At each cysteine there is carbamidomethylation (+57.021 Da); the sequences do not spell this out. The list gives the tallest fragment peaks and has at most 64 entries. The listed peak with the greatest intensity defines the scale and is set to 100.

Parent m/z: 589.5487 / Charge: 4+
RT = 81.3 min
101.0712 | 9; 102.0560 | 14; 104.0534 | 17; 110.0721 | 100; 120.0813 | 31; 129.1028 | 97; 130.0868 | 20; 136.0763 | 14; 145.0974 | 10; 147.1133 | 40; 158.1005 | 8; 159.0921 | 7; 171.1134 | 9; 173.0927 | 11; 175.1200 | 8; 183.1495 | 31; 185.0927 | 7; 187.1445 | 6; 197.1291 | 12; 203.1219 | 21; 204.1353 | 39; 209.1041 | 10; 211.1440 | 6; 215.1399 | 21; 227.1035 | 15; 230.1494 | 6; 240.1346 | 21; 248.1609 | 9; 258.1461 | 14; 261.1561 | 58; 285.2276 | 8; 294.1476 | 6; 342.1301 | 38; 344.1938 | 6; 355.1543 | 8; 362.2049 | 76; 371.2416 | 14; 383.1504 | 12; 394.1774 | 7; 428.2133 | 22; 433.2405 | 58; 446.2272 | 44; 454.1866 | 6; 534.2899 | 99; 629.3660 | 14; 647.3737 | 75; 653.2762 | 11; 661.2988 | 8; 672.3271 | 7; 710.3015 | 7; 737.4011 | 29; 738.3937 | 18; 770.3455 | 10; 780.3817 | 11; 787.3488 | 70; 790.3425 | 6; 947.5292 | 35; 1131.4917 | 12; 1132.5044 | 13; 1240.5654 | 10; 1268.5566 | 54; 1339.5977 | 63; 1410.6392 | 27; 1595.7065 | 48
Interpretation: KETSPEDVGGMHAAQGILTATGGK - almost certain
Mods: none
Error: +5.1 ppm
Explained intensity: 80%
Bonds covered: 16 of 23
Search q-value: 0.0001
Residues whose order the peaks leave open: K1-E2, T3-S4, P5-E6, V8-M11, Q15-G16
Annotation: {"imm H": 110.0721, "y6": 534.2899, "y1-H2O": 129.1028, "y4": 362.2049, "y7": 647.3737, "b7": 787.3488, "b13": 1339.5977, "y5": 433.2405, "y3": 261.1561, "b12": 1268.5566, "b16": 1595.7065, "b4": 446.2272, "y1": 147.1133, "y2": 204.1353, "internal PED": 342.1301, "b14": 1410.6392, "b4-H2O": 428.2133, "internal LT": 215.1399, "b2-H2O": 240.1346, "y1-NH3": 130.0868, "imm M": 104.0534, "internal PE": 227.1035, "imm E": 102.0560, "b2": 258.1461, "y7-H2O": 629.3660, "b11 M+1": 1132.5044, "internal LT-H2O": 197.1291, "b11": 1131.4917, "internal GGMH": 383.1504, "y4-NH3 2+": 173.0927, "a12": 1240.5654, "internal HA": 209.1041, "imm Q": 101.0712, "internal GI": 171.1134, "b13-H2O 2+": 661.2988, "b6": 672.3271, "b7 2+": 394.1774, "internal SP": 185.0927, "internal LT-CO": 187.1445, "y4-H2O": 344.1938, "a2": 230.1494}

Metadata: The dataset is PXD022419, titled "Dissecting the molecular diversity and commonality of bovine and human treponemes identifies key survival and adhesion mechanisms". Sample conditions: organism: Treponema sp. T19; material: cell pellet. Proteolytic enzyme: trypsin. Run on Q Exactive.